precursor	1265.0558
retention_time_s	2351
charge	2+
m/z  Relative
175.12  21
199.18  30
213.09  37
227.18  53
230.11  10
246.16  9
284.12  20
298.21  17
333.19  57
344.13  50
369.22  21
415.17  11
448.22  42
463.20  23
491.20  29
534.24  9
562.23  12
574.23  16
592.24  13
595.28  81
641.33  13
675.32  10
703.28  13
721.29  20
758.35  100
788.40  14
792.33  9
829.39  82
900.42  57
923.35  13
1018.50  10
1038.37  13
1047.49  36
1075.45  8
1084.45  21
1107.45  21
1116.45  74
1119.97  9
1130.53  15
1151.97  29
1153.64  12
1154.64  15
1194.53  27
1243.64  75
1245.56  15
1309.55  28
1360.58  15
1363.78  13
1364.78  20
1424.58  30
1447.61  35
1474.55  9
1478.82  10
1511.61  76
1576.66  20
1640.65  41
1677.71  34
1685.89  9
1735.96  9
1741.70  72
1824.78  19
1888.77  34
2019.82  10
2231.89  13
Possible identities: {"LLAPDMFTESDDM[+15.9949]FAAYFDSAR": 0.99}
Chemical formula: C112H161N25O38S2
Calculated mass: 2528.0876 Da
Matched intensity: 81%
Backbone bonds with an ion: 19 of 21
Source protein: Serine/threonine-protein kinase PRP4 homolog (PRP4K, Q13523)
Location: 627-648
Peak annotations: y(6) at 758.35; y(7) at 829.39; y(5) at 595.28; y(13) at 1511.61; y(19)++ at 1116.45; y(15) at 1741.70; y(3) at 333.19; y(8) at 900.42; b(2) at 227.18; int PDM at 344.13; y(4) at 448.22; y(14) at 1640.65; int PD at 213.09; y(9) at 1047.49; y(13)-CH4SO at 1447.61; y(15)-CH4SO at 1677.71; y(16) at 1888.77; a(2) at 199.18; y(12) at 1424.58; int PDMF at 491.20; y(20)++ at 1151.97; y(11) at 1309.55; y(10) at 1194.53; y(19)-CH4SO++ at 1084.45; y(19)-H2O++ at 1107.45; y(1) at 175.12; y(14)-CH4SO at 1576.66; int APD at 284.12; int PDMFTE at 721.29; y(16)-CH4SO at 1824.78; b(3) at 298.21; y(11)-CH4SO at 1245.56; y(12)-CH4SO at 1360.58; y(10)-CH4SO at 1130.53; b(7) at 788.40; y(19) at 2231.89; int PDMFT at 592.24; b(6) at 641.33; int APDM at 415.17; b(9) at 1018.50; y(17) at 2019.82; y(2) at 246.16; y(20)-CH4SO++ at 1119.97

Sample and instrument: The sample originates from Homo sapiens. Sample conditions: strain: HEK293T; material: cells; treatment: control immunoprecipitation. The proteins were cleaved with trypsin. Tandem mass spectra were obtained by HCD.